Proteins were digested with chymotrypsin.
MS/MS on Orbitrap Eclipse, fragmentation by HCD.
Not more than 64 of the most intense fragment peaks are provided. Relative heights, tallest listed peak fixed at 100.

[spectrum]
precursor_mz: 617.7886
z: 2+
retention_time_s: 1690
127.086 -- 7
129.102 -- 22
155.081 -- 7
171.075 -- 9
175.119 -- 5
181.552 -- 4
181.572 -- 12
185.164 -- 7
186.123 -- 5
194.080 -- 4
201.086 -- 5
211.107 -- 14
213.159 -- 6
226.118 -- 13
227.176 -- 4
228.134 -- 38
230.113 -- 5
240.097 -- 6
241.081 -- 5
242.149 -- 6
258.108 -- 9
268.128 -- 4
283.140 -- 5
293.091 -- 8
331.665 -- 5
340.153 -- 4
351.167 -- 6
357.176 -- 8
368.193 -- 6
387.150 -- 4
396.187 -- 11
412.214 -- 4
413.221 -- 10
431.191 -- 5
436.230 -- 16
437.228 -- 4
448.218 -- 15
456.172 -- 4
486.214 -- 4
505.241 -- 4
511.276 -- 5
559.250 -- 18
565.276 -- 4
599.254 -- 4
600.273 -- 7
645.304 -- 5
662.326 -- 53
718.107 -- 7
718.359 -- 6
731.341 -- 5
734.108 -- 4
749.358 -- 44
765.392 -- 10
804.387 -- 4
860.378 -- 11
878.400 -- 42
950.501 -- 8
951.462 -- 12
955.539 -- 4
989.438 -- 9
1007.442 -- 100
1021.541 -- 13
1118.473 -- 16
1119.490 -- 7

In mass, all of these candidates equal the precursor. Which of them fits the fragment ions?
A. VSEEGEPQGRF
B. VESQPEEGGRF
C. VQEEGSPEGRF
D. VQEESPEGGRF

Selected: D, VQEESPEGGRF. The b and y ion matches total 0 for A, 4 for B, 6 for C and 11 for D.

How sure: secure
Peak identities: b2-NH3 211.107, b2 228.134, int QE-CO 230.113, int QE-H2O 240.097, int QE 258.108, y5²⁺ 283.140, y6²⁺ 331.665, b3-NH3 340.153, b3 357.176, int QEE 387.150, y8-NH3²⁺ 431.191, y4 436.230, b4 486.214, y10-H2O²⁺ 559.250, y5 565.276, y6-NH3 645.304, y6 662.326, y7-H2O 731.341, y7 749.358, y8 878.400, y9-H2O 989.438, y9 1007.442, y10-NH3 1118.473